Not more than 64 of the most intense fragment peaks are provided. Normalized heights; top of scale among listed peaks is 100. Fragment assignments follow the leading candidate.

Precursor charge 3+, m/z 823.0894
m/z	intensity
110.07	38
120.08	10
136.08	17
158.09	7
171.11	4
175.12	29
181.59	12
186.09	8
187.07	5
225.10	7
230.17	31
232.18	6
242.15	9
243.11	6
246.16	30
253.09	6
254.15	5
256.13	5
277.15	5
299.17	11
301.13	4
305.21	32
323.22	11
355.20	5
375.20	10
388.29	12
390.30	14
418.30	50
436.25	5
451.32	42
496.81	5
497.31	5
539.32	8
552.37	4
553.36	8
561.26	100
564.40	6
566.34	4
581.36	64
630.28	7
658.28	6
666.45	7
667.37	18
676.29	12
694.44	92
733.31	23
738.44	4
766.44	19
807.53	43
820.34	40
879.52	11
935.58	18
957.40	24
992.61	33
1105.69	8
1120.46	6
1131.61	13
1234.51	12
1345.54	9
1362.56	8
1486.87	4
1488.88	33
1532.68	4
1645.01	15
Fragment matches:
175.12	y1 +R
246.16	y2 +A
375.20	y3 +E
561.26	y5 +GE
676.29	y6 +N[Deamidated]
733.31	y7 +G
820.34	y8 +S
957.40	y9 +H
1120.46	y10 +Y
1234.51	y11 +N
1362.56	y12 +Q
1532.68	y14 +GI
418.30	b1 +[TMTpro]-L
581.36	b2 +Y
694.44	b3 +L
807.53	b4 +L
935.58	b5 +Q
992.61	b6 +G
1105.69	b7 +I
158.09	y1-NH3
658.28	y6-H2O
1345.54	y12-NH3
390.30	a1
553.36	a2
666.45	a3
171.11	GI internal
186.09	QG internal
187.07	GE internal
225.10	HS internal
242.15	LQ internal
243.11	QN internal
277.15	YL internal
299.17	LQG internal
301.13	YH internal
110.07	imm H
136.08	imm Y
305.21	whole tag
Best hit: [TMTpro]-LYLLQGIQNYHSGN[Deamidated]GEEAR [confident]
Modified residues: a TMTpro tag on the N-terminus and deamidation on N14; Chemical formula: C102[13C]7H168N28[15N]2O35; Precursor mass error: -0.0 ppm; Share of listed intensity explained: 73%; Bonds covered: 17 of 18; Taxon: Mus musculus; Observed mass: 2466.246 Da

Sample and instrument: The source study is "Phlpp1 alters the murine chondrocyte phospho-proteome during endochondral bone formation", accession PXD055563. Material from Mus musculus was analysed. Sample conditions: material: chondrocytes; extract: total protein (unenriched); fraction: 02. Peptides were produced with trypsin as the protease. Source instrument: Orbitrap Fusion Lumos.